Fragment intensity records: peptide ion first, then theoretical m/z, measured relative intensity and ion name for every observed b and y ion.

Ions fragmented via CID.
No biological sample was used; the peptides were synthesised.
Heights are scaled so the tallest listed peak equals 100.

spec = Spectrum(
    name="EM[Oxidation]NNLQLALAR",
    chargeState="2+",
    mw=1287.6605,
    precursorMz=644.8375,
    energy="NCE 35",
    mz_array=np.array([246.156, 272.184, 277.085, 336.214, 359.240, 391.128, 430.277, 506.799, 543.361, 580.316, 618.255, 671.420, 746.314, 784.504, 859.398, 898.547, 930.435, 1012.590, 1043.519, 1114.556, 1159.625]),
    intensity_array=np.array([51, 1, 5, 1, 79, 2, 89, 8, 87, 4, 28, 100, 5, 35, 5, 10, 6, 19, 11, 11, 1]),
    label=["y2", "y5^2", "b2", "y6^2", "y3", "b3", "y4", "y9^2", "y5", "y10^2", "b5", "y6", "b6", "y7", "b7", "y8", "b8", "y9", "b9", "b10", "y10"]
)

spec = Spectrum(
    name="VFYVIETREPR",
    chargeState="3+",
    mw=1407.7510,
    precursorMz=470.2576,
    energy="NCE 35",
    mz_array=np.array([175.119, 201.111, 247.144, 272.172, 279.161, 329.685, 394.206, 401.214, 410.207, 450.749, 500.283, 504.779, 509.276, 569.301, 581.814, 617.827, 622.360, 655.349, 658.363, 751.403, 852.450, 999.558]),
    intensity_array=np.array([1, 1, 17, 1, 1, 3, 2, 1, 3, 6, 16, 1, 2, 1, 100, 1, 1, 17, 1, 1, 1, 1]),
    label=["y1", "y3^2", "b2", "y2", "y4^2", "y5^2", "y6^2", "y3", "b3", "y7^2", "y8^2", "b8^2", "b4", "b9^2", "y9^2", "b10^2", "b5", "y10^2", "y5", "b6", "b7", "y8"]
)

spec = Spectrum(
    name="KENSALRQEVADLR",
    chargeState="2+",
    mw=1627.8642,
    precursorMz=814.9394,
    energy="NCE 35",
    mz_array=np.array([258.145, 288.203, 372.188, 400.225, 403.230, 459.220, 464.254, 474.267, 530.257, 550.315, 573.336, 578.309, 613.828, 629.349, 643.341, 671.341, 686.371, 702.378, 727.884, 799.442, 830.437, 927.501, 986.538, 1056.543, 1099.622, 1155.612, 1170.659, 1226.649, 1257.691, 1341.676, 1371.734, 1454.760, 1500.776]),
    intensity_array=np.array([9, 13, 3, 4, 3, 13, 2, 6, 4, 2, 4, 1, 5, 6, 7, 56, 13, 100, 7, 9, 2, 42, 3, 3, 4, 1, 1, 1, 35, 11, 13, 15, 1]),
    label=["b2", "y2", "b3", "b7^2", "y3", "b4", "b8^2", "y4", "b5", "y9^2", "y5", "b10^2", "b11^2", "y11^2", "b6", "b12^2", "y12^2", "y6", "b13^2", "b7", "y7", "b8", "y8", "b9", "y9", "b10", "y10", "b11", "y11", "b12", "y12", "b13", "y13"]
)

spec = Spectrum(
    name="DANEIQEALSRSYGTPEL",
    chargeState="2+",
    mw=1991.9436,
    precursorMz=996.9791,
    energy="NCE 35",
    mz_array=np.array([301.114, 358.197, 430.157, 459.245, 505.251, 516.266, 543.241, 597.312, 614.302, 657.818, 671.299, 679.330, 739.350, 766.362, 782.404, 800.342, 818.384, 846.926, 871.379, 903.947, 922.463, 931.432, 939.466, 984.463, 1009.495, 1071.495, 1122.579, 1193.616, 1227.596, 1314.628, 1322.659, 1450.717, 1477.692, 1534.713, 1563.801, 1635.761, 1692.844, 1732.814, 1861.856]),
    intensity_array=np.array([1, 72, 2, 8, 1, 13, 3, 1, 1, 1, 2, 12, 2, 17, 2, 5, 15, 2, 5, 2, 46, 25, 7, 12, 22, 8, 9, 6, 34, 23, 4, 6, 55, 11, 1, 100, 1, 1, 1]),
    label=["b3", "y3", "b4", "y4", "y9^2", "y5", "b5", "y11^2", "b11^2", "b12^2", "b6", "y6", "b13^2", "y7", "y14^2", "b7", "b15^2", "y15^2", "b8", "y16^2", "y8", "b17^2", "y17^2", "b9", "y9", "b10", "y10", "y11", "b11", "b12", "y12", "y13", "b13", "b14", "y14", "b15", "y15", "b16", "b17"]
)

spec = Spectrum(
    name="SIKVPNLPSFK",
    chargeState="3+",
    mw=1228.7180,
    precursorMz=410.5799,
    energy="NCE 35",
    mz_array=np.array([147.113, 165.113, 191.110, 201.123, 214.647, 239.637, 263.173, 294.181, 296.179, 320.195, 329.218, 353.200, 376.737, 381.213, 401.727, 425.263, 428.287, 451.261, 478.266, 515.308, 525.340, 542.313, 571.850, 591.350, 639.382, 705.393, 752.466, 802.446, 901.514]),
    intensity_array=np.array([1, 1, 1, 13, 1, 40, 1, 1, 4, 12, 1, 1, 43, 9, 7, 1, 3, 1, 100, 74, 1, 1, 2, 5, 35, 1, 9, 1, 1]),
    label=["y1", "b3^2", "y3^2", "b2", "b4^2", "y4^2", "b5^2", "y2", "y5^2", "b6^2", "b3", "y6^2", "b7^2", "y3", "y7^2", "b8^2", "b4", "y8^2", "y4", "y9^2", "b5", "b10^2", "y10^2", "y5", "b6", "y6", "b7", "y7", "y8"]
)

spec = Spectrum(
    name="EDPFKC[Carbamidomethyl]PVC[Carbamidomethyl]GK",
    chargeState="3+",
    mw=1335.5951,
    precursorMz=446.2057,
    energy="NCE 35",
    mz_array=np.array([147.113, 204.134, 232.120, 245.077, 280.647, 309.150, 360.662, 364.165, 389.165, 424.710, 463.233, 487.226, 489.198, 498.244, 546.770, 560.286, 567.241, 595.752, 604.284, 617.293, 720.317, 777.324]),
    intensity_array=np.array([3, 3, 1, 13, 79, 2, 28, 52, 11, 67, 13, 5, 2, 14, 92, 100, 6, 4, 3, 9, 3, 2]),
    label=["y1", "y2", "y4^2", "b2", "y5^2", "b5^2", "y6^2", "y3", "b6^2", "y7^2", "y4", "b8^2", "b4", "y8^2", "y9^2", "y5", "b9^2", "b10^2", "y10^2", "b5", "y6", "b6"]
)

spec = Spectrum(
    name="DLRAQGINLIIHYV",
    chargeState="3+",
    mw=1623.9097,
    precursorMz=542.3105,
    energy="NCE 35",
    mz_array=np.array([193.113, 229.118, 266.150, 281.150, 292.661, 321.172, 322.692, 377.714, 379.234, 385.219, 418.208, 434.735, 436.255, 456.257, 491.277, 492.797, 521.308, 531.293, 547.819, 584.315, 585.338, 604.362, 620.856, 641.337, 644.377, 672.891, 698.907, 754.421, 754.423, 755.449, 757.461, 868.464, 871.504, 981.548, 984.588, 1041.609, 1094.632]),
    intensity_array=np.array([1, 1, 1, 4, 1, 2, 4, 17, 6, 2, 8, 22, 21, 2, 100, 6, 5, 55, 3, 5, 2, 8, 1, 8, 52, 22, 4, 36, 36, 12, 14, 9, 23, 9, 1, 1, 1]),
    label=["b3^2", "b2", "y4^2", "y2", "b5^2", "b6^2", "y5^2", "b7^2", "y6^2", "b3", "y3", "b8^2", "y7^2", "b4", "b9^2", "y8^2", "y9^2", "y4", "b10^2", "b5", "y10^2", "b11^2", "y11^2", "b6", "y5", "b12^2", "y12^2", "b7", "b13^2", "y13^2", "y6", "b8", "y7", "b9", "y8", "y9", "b10"]
)

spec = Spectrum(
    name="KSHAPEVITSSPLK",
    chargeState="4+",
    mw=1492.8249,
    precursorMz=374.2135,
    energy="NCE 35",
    mz_array=np.array([142.082, 147.113, 174.433, 177.100, 179.128, 212.619, 216.134, 217.447, 222.644, 260.197, 261.145, 266.160, 288.164, 316.684, 321.847, 325.666, 350.857, 353.193, 357.250, 375.201, 379.868, 412.219, 424.230, 426.907, 431.743, 444.282, 449.914, 455.917, 482.267, 487.282, 521.283, 525.783, 531.314, 569.299, 571.327, 632.361, 650.326, 674.367, 683.372, 745.445, 749.394, 862.478]),
    intensity_array=np.array([1, 11, 1, 1, 8, 2, 12, 2, 8, 4, 3, 10, 6, 16, 40, 6, 2, 9, 51, 1, 11, 2, 2, 2, 100, 23, 5, 5, 30, 1, 2, 15, 41, 12, 1, 22, 2, 1, 1, 1, 1, 1]),
    label=["b4^3", "y1", "b5^3", "b3^2", "y3^2", "b4^2", "b2", "b6^3", "y4^2", "y2", "b5^2", "y5^2", "b8^3", "y6^2", "b9^3", "b6^2", "b10^3", "b3", "y3", "b7^2", "b11^3", "b12^3", "b4", "y12^3", "b8^2", "y4", "b13^3", "y13^3", "b9^2", "y9^2", "b5", "b10^2", "y5", "b11^2", "y11^2", "y6", "b6", "b13^2", "y13^2", "y7", "b7", "b8"]
)

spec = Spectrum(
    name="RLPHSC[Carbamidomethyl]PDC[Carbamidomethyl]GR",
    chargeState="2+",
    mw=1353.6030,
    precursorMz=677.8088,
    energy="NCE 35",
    mz_array=np.array([270.192, 376.187, 392.171, 426.160, 482.227, 504.304, 562.242, 590.753, 591.336, 599.758, 604.251, 751.367, 764.281, 851.313, 963.447, 988.372, 1085.425, 1180.499, 1198.509]),
    intensity_array=np.array([3, 2, 100, 4, 1, 6, 1, 11, 11, 15, 14, 11, 11, 8, 96, 2, 21, 8, 13]),
    label=["b2", "b6^2", "y3", "y7^2", "b8^2", "b4", "b9^2", "b10^2", "b5", "y10^2", "y5", "b6", "y6", "y7", "b8", "y8", "y9", "b10", "y10"]
)

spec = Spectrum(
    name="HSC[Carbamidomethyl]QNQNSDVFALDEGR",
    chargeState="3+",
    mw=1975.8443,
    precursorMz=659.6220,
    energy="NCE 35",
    mz_array=np.array([225.098, 232.140, 257.097, 295.151, 314.119, 330.669, 361.183, 378.148, 385.129, 404.203, 435.170, 453.738, 476.210, 478.686, 511.251, 513.187, 536.199, 554.767, 585.733, 589.294, 611.789, 627.230, 660.331, 675.818, 694.786, 732.839, 751.328, 755.289, 796.869, 807.400, 808.842, 869.332, 873.363, 901.874, 906.468, 920.400, 956.364, 1021.495, 1071.391, 1108.527, 1170.459, 1222.570, 1317.528, 1350.628, 1388.565, 1501.649]),
    intensity_array=np.array([1, 10, 1, 1, 3, 1, 29, 3, 2, 24, 8, 5, 72, 15, 4, 6, 32, 4, 100, 68, 2, 12, 1, 3, 90, 2, 95, 8, 1, 94, 49, 4, 22, 11, 9, 1, 3, 6, 15, 3, 12, 1, 1, 1, 1, 1]),
    label=["b2", "y2", "b4^2", "y5^2", "b5^2", "y6^2", "y3", "b6^2", "b3", "y7^2", "b7^2", "y8^2", "y4", "b8^2", "y9^2", "b4", "b9^2", "y10^2", "b10^2", "y5", "y11^2", "b5", "y6", "y12^2", "b12^2", "y13^2", "b13^2", "b6", "y14^2", "y7", "b14^2", "b7", "b15^2", "b16^2", "y8", "y16^2", "b8", "y9", "b9", "y10", "b10", "y11", "b11", "y12", "b12", "b13"]
)

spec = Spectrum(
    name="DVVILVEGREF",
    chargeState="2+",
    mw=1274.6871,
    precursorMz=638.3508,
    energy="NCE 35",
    mz_array=np.array([215.103, 295.129, 314.171, 319.151, 368.685, 425.227, 427.255, 451.230, 481.769, 491.290, 508.251, 531.303, 540.339, 555.811, 639.408, 736.362, 768.450, 825.472, 849.446, 962.531, 981.573, 1061.599, 1110.615, 1160.667]),
    intensity_array=np.array([7, 16, 30, 1, 1, 4, 42, 21, 9, 21, 100, 13, 63, 100, 1, 48, 64, 21, 35, 22, 71, 6, 66, 1]),
    label=["b2", "y2", "b3", "y5^2", "y6^2", "y7^2", "b4", "y3", "y8^2", "b9^2", "y4", "y9^2", "b5", "b10^2", "b6", "y6", "b7", "b8", "y7", "y8", "b9", "y9", "b10", "y10"]
)

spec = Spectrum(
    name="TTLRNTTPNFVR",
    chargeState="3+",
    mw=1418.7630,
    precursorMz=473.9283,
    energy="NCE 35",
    mz_array=np.array([137.597, 175.119, 203.103, 211.132, 236.648, 268.153, 274.187, 293.669, 316.187, 316.679, 344.193, 394.717, 421.256, 443.243, 474.749, 500.265, 535.299, 552.799, 586.331, 609.341, 623.333, 632.352, 659.865, 687.378, 733.399, 788.426, 834.447]),
    intensity_array=np.array([1, 5, 5, 1, 1, 1, 1, 1, 1, 84, 4, 40, 5, 2, 1, 1, 4, 4, 3, 22, 1, 100, 1, 3, 2, 23, 1]),
    label=["y2^2", "y1", "b2", "y3^2", "b4^2", "y4^2", "y2", "b5^2", "b3", "y5^2", "b6^2", "b7^2", "y3", "b8^2", "y8^2", "b9^2", "y4", "y9^2", "b5", "y10^2", "b11^2", "y5", "y11^2", "b6", "y6", "b7", "y7"]
)